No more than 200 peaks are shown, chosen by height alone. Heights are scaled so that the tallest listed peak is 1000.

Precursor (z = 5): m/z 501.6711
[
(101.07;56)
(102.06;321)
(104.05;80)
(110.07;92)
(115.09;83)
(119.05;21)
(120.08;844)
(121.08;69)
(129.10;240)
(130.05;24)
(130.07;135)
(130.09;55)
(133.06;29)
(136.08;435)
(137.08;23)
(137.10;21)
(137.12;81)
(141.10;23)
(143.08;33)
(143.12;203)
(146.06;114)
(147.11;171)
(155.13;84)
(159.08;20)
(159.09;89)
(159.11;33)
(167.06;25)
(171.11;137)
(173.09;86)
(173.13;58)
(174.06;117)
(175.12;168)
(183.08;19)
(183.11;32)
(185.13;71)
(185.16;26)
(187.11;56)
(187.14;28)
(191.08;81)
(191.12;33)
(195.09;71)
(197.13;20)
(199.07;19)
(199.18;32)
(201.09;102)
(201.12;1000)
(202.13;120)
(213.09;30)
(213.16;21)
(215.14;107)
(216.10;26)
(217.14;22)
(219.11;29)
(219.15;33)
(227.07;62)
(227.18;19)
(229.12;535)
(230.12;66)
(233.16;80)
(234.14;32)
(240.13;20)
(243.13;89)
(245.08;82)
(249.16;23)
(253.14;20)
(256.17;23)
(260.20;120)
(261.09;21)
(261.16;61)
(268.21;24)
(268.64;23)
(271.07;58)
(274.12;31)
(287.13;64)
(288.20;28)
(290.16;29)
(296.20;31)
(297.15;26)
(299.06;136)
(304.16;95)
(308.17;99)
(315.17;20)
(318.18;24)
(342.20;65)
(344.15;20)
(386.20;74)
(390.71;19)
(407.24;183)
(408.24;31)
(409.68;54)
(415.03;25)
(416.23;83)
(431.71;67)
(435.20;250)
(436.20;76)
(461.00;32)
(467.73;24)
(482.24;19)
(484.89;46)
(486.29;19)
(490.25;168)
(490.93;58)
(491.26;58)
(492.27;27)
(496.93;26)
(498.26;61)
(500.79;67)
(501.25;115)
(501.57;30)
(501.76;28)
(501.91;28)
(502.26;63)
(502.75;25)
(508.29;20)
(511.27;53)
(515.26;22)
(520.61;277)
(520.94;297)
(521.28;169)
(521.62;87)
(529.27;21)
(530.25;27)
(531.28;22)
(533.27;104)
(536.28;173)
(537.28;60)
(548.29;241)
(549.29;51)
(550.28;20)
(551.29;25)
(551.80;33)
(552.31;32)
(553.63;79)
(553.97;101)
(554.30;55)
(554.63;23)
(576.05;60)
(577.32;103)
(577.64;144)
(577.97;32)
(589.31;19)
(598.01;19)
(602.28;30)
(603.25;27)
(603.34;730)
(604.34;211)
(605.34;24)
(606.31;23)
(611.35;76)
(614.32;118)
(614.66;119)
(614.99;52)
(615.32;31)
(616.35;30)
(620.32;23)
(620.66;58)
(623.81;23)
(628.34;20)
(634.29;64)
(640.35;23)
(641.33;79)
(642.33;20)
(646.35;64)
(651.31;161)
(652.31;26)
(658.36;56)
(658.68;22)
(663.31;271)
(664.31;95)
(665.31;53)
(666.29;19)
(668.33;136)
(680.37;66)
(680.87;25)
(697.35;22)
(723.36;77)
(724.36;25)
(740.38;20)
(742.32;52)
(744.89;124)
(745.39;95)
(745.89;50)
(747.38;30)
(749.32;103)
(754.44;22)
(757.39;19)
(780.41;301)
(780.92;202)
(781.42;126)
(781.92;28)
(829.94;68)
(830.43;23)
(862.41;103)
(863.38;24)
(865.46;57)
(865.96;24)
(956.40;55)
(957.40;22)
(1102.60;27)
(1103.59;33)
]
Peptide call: VSQAFLEAVAEEKPHVKPYFSK
P(correct): 0.99
PTMs: none
Molecular formula: C117H178N28O33
Precursor error: +3.2 ppm
Bonds covered: 14 of 21
Protein: Myosin light chain kinase, smooth muscle (MYLK, Q15746)
Taxon: Homo sapiens
Measured neutral mass: 2503.319 Da
Residues whose order the peaks leave open: V1-S2, E12-K13, P14-K17, P18-F20
Peak labels: 147.11 y1, 234.14 y2, 641.33 y5, 1102.60 y9, 551.80 y9++, 680.37 y11++, 744.89 y12++, 496.93 y12+++, 780.41 y13++, 520.61 y13+++, 829.94 y14++, 553.63 y14+++, 865.46 y15++, 577.32 y15+++, 620.32 y16+++, 187.11 b2, 315.17 b3, 386.20 b4, 533.27 b5, 646.35 b6, 129.10 y1-H2O, 130.09 y1-NH3, 297.15 b3-H2O, 515.26 b5-H2O, 628.34 b6-H2O, 757.39 b7-H2O, 159.11 a2, 498.26 p-NH3^5, 287.13 int SQA, 536.28 int KPYF, 101.07 imm. Q, 102.06 imm. E, 110.07 imm. H, 120.08 imm. F, 136.08 imm. Y, 121.08 imm. F M+1, 137.08 imm. Y M+1, 520.94 y13+++ M+1, 521.28 y13+++ M+2, 521.62 y13+++ M+3, 537.28 int KPYF M+1, 553.97 y14+++ M+1, 554.30 y14+++ M+2, 554.63 y14+++ M+3, 642.33 y5 M+1, 680.87 y11++ M+1, 745.39 y12++ M+1, 745.89 y12++ M+2, 780.92 y13++ M+1, 781.42 y13++ M+2, 781.92 y13++ M+3, 865.96 y15++ M+1

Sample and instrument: The sample analysed here came from Homo sapiens. Conditions of this sample: material: prostate tissue (FFPE); method: Super-SILAC spike-in, Q Exactive; extract: whole cell protein extract, FASP, SAX fractionated. Ions fragmented via HCD.